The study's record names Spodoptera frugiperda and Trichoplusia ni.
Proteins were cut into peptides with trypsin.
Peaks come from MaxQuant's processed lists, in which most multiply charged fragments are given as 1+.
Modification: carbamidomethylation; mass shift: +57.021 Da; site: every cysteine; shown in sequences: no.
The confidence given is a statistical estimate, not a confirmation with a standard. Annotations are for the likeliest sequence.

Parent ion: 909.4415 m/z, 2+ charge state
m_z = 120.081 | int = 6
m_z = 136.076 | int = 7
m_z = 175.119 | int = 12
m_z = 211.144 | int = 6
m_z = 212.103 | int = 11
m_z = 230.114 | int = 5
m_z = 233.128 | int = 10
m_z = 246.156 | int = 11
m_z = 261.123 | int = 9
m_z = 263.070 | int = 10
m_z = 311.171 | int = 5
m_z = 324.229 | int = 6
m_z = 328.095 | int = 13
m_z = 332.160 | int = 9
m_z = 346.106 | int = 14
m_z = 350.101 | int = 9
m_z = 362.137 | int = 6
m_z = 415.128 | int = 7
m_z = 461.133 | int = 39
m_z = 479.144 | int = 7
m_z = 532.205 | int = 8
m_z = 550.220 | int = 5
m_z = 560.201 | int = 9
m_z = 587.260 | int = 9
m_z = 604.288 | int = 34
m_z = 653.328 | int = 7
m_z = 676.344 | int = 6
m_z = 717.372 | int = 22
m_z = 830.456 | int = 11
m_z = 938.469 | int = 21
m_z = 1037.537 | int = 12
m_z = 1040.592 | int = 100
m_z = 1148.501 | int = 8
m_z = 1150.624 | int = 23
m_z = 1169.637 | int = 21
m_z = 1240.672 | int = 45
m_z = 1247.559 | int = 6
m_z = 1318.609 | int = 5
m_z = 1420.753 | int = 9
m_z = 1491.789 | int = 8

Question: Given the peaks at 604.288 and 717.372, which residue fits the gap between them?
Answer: The gap amounts to 113.084; the matching residue is leucine or isoleucine (L/I) at residue mass 113.084.

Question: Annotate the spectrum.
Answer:
mz,ion
175.119,y1+
604.288,y5+
717.372,y6+
830.456,y7+
1040.592,y9+
1169.637,y10+
1240.672,y11+
479.144,b4+
587.260,y5-NH3+
346.106,b3-H2O+
461.133,b4-H2O+
560.201,b5-H2O+
211.144,int(PI)
212.103,int(PN)
263.070,int(M[+15.9949]D)
324.229,int(PII)
350.101,int(SM[+15.9949]D)
362.137,int(M[+15.9949]DV)

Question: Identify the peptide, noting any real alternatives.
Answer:
1. ESM[+15.9949]DVAEPIILPNMSR | secure, 99%

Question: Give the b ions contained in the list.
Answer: b4.